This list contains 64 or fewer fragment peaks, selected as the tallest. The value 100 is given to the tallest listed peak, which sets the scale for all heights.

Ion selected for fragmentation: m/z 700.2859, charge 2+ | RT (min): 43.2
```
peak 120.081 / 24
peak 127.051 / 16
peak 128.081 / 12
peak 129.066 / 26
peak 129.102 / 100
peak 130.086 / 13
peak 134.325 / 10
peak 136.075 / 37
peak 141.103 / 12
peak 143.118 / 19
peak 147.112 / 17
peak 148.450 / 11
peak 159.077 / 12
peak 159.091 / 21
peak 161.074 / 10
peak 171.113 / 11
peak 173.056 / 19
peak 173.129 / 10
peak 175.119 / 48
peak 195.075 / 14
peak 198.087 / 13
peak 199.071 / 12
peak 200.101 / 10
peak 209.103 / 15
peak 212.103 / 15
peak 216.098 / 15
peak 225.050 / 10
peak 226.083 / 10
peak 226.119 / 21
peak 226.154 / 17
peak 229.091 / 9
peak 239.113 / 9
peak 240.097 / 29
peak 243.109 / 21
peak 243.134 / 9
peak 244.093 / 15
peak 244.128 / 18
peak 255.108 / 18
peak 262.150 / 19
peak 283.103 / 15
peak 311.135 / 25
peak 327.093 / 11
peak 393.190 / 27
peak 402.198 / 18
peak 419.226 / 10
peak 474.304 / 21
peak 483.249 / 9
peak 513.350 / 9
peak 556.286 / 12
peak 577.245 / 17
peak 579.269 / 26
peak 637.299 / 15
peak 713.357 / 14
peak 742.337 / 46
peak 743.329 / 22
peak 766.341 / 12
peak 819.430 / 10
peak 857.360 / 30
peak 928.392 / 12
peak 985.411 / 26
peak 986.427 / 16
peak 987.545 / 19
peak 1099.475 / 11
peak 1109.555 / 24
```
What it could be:
1. GDAGNGADYWMSR [99%]
PTMs: none
Formula: C58H82N18O21S
Calculated monoisotopic mass: 1398.5623 Da
Error: -3.6 ppm
Cleavages seen: 11 of 12
Precursor neutral mass: 1398.557 Da
Termini: one end was not made by the enzyme
Residues the ladder does not order: G1-D2
Peak labels: y1 (175.12), y5 (742.34), imm Y (136.08), y6 (857.36), y3 (393.19), y4 (579.27), y8 (985.41), imm W (159.09), int AGN (243.11), y2 (262.15), b2 (173.06), b3 (244.09), a3 (216.10), b4-18 (283.10), y7 (928.39), y9 (1099.48), b3-18 (226.08), int GNG (229.09)

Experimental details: The sample: material: conidial surface peptides (trypsin shaving); medium: potato dextrose agar. The proteins had been digested by trypsin. The instrument used was Q Exactive HF.